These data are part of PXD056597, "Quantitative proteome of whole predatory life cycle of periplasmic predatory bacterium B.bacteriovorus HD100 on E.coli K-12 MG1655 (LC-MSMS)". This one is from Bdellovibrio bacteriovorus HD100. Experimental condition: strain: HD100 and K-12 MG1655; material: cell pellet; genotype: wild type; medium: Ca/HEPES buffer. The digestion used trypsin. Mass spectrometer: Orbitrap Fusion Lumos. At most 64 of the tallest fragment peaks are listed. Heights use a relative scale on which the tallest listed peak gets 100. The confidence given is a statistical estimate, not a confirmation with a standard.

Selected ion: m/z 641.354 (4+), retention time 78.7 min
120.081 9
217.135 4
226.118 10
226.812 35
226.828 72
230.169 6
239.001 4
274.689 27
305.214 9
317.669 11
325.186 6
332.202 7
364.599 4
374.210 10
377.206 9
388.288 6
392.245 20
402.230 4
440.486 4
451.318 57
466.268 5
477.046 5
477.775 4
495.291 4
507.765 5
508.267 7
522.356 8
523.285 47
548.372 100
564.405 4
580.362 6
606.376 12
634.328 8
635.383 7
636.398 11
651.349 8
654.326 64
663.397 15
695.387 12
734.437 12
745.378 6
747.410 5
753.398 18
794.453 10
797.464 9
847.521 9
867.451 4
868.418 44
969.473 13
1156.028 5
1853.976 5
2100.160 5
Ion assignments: 548.37 [y2] | 654.33 [b3] | 451.32 [y1] | 523.29 [b2] | 868.42 [b5] | 274.69 [y2++] | 392.25 [b1] | 753.40 [b4] | 663.40 [y3] | 969.47 [b6] | 734.44 [y4] | 226.12 [int(PQ)] | 305.21 [intact tag] | 797.46 [y12++] | 847.52 [y5] | 634.33 [int(PQVATH)] | 332.20 [y3++] | 635.38 [y9++] | 325.19 [int(PQV)] | 495.29 [a2]
ID: [+304.2071]-SMMVDTPQVATHLLADPK[+304.2071]
Assignment confidence: very strong, 99%
PTMs: a TMTpro tag on the N-terminus and a TMTpro tag on K18; Monoisotopic mass: 2561.3843 Da; Matched intensity: 61%; Taxon: Bdellovibrio bacteriovorus; Order taken from the database: P7-V9, A10-L13